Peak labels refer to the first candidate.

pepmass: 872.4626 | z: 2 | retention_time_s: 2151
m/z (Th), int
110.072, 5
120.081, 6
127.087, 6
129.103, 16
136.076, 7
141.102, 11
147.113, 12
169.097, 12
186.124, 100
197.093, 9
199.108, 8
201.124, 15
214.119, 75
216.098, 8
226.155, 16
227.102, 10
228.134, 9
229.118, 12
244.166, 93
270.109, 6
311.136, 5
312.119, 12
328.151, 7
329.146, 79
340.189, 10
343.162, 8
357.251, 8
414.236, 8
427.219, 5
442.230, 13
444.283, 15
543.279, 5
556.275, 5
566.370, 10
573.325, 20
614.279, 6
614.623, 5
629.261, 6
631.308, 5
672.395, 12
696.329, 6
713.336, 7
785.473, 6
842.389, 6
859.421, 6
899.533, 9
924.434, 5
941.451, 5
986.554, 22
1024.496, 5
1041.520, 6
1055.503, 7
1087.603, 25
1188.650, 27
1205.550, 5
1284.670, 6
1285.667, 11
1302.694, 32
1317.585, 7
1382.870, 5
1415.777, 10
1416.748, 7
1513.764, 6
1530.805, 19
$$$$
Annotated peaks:
* 129.103 = y1-H2O
* 147.113 = y1
* 186.124 = a2
* 197.093 = b2-NH3
* 201.124 = int(SI)
* 214.119 = b2
* 216.098 = int(NT)
* 226.155 = y2-H2O
* 228.134 = int(LN)
* 229.118 = int(DL)
* 244.166 = y2
* 311.136 = b3-H2O
* 312.119 = b3-NH3
* 329.146 = b3
* 343.162 = int(DLN)
* 357.251 = y3
* 414.236 = a4
* 427.219 = int(ESIP)
* 442.230 = b4
* 444.283 = y4
* 556.275 = b5
* 573.325 = y5
* 672.395 = y6
* 785.473 = y7
* 986.554 = y9
* 1055.503 = b10-NH3
* 1087.603 = y10
* 1188.650 = y11
* 1285.667 = y12-NH3
* 1302.694 = y12
* 1415.777 = y13
* 1530.805 = y14
Possible sequences:
#1 NVDLNTTSNLVESIPK, very high
Modified residues: none
Elemental formula: C74H126N20O28
Monoisotopic mass: 1742.9050 Da
Precursor error: +3.2 ppm
Intensity explained: 77%
Bonds covered: 13 of 15
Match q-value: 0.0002
Organism: Saccharomyces cerevisiae
Precursor neutral mass: 1742.911 Da
Termini: one end was not made by the enzyme
Order taken from the database: N1-V2, S8-N9

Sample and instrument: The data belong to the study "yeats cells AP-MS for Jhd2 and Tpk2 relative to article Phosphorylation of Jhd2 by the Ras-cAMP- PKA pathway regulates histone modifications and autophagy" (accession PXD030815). In terms of species, the sample is from Saccharomyces cerevisiae. The enzyme used for digestion was trypsin. Instrument: Q Exactive HF; fragmentation: HCD.